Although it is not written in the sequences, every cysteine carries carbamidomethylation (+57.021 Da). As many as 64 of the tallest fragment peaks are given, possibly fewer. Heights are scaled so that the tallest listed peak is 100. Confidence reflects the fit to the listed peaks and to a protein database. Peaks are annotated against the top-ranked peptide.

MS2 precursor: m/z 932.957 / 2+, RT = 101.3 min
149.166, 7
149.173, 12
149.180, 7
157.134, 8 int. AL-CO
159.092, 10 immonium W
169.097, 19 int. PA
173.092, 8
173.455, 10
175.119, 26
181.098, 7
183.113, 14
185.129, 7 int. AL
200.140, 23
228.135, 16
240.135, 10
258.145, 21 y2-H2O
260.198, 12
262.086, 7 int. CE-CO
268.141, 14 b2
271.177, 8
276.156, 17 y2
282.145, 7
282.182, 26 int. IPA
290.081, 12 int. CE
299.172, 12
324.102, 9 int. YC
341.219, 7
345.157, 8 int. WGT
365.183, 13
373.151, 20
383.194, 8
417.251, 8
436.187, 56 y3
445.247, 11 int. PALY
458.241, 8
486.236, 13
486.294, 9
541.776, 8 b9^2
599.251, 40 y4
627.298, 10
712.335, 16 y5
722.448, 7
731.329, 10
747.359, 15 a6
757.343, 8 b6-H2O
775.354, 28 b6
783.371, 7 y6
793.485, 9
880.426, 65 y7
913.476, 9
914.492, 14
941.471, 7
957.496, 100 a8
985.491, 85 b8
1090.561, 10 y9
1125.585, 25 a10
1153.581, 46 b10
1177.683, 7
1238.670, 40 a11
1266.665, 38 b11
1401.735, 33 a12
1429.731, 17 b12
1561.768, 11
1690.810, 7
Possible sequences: {"(-17.03)-QRYWGTPIPALYCEK": "99%"}
Formula: C87H125N21O23S | Calculated mass: 1863.8978 Da | Share of listed intensity explained: 69% | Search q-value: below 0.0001 | From protein: Leucine--tRNA ligase (leuS, Q8RIQ3) | Protein positions: 425-439 | Species: Fusobacterium nucleatum | Neutral mass: 1863.899 Da

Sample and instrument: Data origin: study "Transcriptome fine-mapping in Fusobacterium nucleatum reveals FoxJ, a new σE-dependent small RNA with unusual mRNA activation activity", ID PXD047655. Species: Fusobacterium nucleatum subsp. nucleatum ATCC 23726. The sample: strain: ATCC 23726; material: cells; genome: NZ_CP028109.1. Enzyme: trypsin. Note that the data were acquired on Orbitrap Fusion with HCD fragmentation.